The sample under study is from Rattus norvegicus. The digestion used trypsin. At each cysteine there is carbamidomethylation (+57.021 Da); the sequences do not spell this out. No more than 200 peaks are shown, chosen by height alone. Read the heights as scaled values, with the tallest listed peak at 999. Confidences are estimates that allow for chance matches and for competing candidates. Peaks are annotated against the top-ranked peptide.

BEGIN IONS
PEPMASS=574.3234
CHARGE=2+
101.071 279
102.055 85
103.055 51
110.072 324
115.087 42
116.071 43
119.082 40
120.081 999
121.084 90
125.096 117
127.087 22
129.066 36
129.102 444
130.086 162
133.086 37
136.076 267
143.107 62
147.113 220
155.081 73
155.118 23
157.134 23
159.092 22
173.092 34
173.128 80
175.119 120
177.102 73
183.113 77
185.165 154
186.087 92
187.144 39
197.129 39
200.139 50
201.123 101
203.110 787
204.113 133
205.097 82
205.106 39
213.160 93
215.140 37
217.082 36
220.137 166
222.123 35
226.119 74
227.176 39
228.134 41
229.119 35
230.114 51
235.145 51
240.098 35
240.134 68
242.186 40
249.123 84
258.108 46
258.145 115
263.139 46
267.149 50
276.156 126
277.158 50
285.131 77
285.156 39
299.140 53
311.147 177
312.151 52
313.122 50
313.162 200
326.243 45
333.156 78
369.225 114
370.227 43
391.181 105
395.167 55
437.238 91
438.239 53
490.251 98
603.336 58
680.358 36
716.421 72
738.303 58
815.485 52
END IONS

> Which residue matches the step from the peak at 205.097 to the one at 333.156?
Gap of 128.059 observed, consistent with residue mass 128.059 for glutamine (Q).

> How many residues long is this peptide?
10 residues in total.

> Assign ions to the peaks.
147.113	y1
276.156	y2
391.181	y3
490.251	y4
603.336	y5
716.421	y6
815.485	y7
205.097	b2
333.156	b3
129.102	y1-H2O
130.086	y1-NH3
258.145	y2-H2O
177.102	a2
285.156	internal GQV
326.243	internal VLL
101.071	immonium Q
102.055	immonium E
120.081	immonium F
121.084	immonium F M+1
277.158	y2 M+1

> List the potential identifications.
FGQVLLVDEK (99%)